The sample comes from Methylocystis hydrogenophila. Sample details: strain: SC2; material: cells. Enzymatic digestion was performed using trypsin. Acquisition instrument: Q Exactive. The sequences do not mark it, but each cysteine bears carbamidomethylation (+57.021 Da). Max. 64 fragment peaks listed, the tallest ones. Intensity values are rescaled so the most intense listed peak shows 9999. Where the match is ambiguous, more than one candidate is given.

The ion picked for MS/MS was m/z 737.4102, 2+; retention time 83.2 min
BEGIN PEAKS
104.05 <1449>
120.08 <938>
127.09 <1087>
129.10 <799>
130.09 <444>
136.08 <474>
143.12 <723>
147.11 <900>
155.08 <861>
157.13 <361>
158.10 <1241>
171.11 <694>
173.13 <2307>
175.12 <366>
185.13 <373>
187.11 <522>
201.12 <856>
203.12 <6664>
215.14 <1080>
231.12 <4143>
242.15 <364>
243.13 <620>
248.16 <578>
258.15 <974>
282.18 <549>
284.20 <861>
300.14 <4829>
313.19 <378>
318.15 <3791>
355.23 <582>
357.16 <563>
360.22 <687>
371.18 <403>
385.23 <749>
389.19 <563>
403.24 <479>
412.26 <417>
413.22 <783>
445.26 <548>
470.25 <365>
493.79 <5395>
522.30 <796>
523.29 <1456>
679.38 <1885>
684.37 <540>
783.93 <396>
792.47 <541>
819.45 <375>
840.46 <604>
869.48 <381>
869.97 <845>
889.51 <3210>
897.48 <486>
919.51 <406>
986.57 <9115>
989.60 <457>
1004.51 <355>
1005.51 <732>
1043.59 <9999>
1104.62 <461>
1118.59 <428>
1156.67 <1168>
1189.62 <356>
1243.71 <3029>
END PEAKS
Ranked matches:
  MVSIGPPLGVYGGVK: 99%
Chemical formula: C68H112N16O18S
Precursor mass error: -0.2 ppm
Share of listed intensity explained: 79%
Order taken from the database: M1-V2, G9-V10, G12-V14
Ions assigned:
BEGIN PEAKS
104.05 <1449> = immonium M
120.08 <938> = unknown
127.09 <1087> = internal GP-CO
129.10 <799> = y1-H2O
130.09 <444> = y1-NH3
136.08 <474> = immonium Y
143.12 <723> = internal IG-CO
147.11 <900> = y1
155.08 <861> = internal GP
157.13 <361> = unknown
158.10 <1241> = unknown
171.11 <694> = internal IG
173.13 <2307> = internal SI-CO
175.12 <366> = unknown
185.13 <373> = unknown
187.11 <522> = internal VS
201.12 <856> = internal SI
203.12 <6664> = a2
215.14 <1080> = unknown
231.12 <4143> = b2
242.15 <364> = unknown
243.13 <620> = unknown
248.16 <578> = unknown
258.15 <974> = internal SIG
282.18 <549> = unknown
284.20 <861> = unknown
300.14 <4829> = b3-H2O
313.19 <378> = unknown
318.15 <3791> = b3
355.23 <582> = unknown
357.16 <563> = unknown
360.22 <687> = y4
371.18 <403> = unknown
385.23 <749> = unknown
389.19 <563> = unknown
403.24 <479> = unknown
412.26 <417> = unknown
413.22 <783> = b4-H2O
445.26 <548> = y9^2
470.25 <365> = b5-H2O
493.79 <5395> = y10^2
522.30 <796> = y11^2
523.29 <1456> = y5
679.38 <1885> = y7
684.37 <540> = unknown
783.93 <396> = unknown
792.47 <541> = y8
819.45 <375> = unknown
840.46 <604> = unknown
869.48 <381> = unknown
869.97 <845> = unknown
889.51 <3210> = y9
897.48 <486> = unknown
919.51 <406> = unknown
986.57 <9115> = y10
989.60 <457> = unknown
1004.51 <355> = unknown
1005.51 <732> = unknown
1043.59 <9999> = y11
1104.62 <461> = unknown
1118.59 <428> = unknown
1156.67 <1168> = y12
1189.62 <356> = unknown
1243.71 <3029> = y13
END PEAKS